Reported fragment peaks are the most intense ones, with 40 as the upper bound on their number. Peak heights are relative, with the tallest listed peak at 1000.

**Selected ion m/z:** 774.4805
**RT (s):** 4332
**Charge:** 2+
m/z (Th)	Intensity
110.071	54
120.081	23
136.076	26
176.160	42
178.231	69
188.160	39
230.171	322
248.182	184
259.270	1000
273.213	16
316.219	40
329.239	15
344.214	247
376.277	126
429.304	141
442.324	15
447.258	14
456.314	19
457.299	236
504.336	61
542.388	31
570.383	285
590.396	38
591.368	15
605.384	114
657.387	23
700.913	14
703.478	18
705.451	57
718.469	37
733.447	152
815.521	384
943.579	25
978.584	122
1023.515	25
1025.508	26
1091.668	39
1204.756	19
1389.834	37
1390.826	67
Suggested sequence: [TMT6plex]-NILYPLTQK[TMT6plex] (0.99)
Modifications: a TMT 6/10/11-plex tag on the N-terminus and a TMT 6/10/11-plex tag on K9
Elemental formula: C67[13C]8H124N14[15N]2O18
Calculated monoisotopic mass: 1546.9489 Da
Mass error: -1.6 ppm
Intensity explained: 58%
Measured neutral mass: 1546.946 Da
Residues whose order the peaks leave open: none
Identified fragments: imm Y (136.08), whole tag (230.17), a1 (316.22), b1 (344.21), y1 (376.28), a2 (429.30), b2 (457.30), y2 (504.34), a3 (542.39), b3 (570.38), y3 (605.38), a4 (705.45), y4 (718.47), b4 (733.45), y5 (815.52), b6 (943.58), y6 (978.58), y7 (1091.67), y8 (1204.76)

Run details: Sample organism: Bacillus subtilis PY79. The sample: strain: PY79; material: mature spores; extract: high pH reversed-phase peptide fraction; fraction: 7. Digestion protease: trypsin. Measured on Orbitrap Fusion.